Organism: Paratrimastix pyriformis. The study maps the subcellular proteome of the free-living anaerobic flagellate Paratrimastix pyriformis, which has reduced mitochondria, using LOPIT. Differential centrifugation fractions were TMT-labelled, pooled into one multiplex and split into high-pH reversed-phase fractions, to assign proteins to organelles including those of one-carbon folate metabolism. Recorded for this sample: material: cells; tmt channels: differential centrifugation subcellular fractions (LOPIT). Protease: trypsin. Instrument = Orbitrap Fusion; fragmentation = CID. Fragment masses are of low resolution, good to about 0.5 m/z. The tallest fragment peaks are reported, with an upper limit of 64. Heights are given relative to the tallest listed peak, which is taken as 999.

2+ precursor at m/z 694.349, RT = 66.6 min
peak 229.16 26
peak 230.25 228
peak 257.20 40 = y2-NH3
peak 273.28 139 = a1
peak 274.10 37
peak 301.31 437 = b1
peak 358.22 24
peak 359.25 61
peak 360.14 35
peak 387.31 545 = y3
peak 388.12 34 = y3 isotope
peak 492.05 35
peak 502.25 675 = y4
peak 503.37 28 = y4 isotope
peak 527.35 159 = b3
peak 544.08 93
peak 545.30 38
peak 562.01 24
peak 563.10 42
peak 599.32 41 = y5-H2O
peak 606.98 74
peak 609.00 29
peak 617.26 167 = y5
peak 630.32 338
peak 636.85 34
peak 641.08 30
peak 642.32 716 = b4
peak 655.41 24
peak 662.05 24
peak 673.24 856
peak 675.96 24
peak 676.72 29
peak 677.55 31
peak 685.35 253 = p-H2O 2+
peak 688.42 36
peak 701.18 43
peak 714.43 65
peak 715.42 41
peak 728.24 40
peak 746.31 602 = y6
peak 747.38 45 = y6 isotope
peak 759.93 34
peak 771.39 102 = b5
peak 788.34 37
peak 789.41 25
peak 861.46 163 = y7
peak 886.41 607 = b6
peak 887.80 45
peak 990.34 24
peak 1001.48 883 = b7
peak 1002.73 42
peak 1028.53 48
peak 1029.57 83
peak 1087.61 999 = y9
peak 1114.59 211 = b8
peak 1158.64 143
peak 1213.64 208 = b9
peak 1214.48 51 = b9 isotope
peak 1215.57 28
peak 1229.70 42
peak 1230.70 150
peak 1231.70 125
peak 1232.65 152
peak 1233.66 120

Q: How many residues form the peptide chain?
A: 10 residues.

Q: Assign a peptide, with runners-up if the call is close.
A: [+229.1629]-APEDEDDIVR
Probability correct: 99%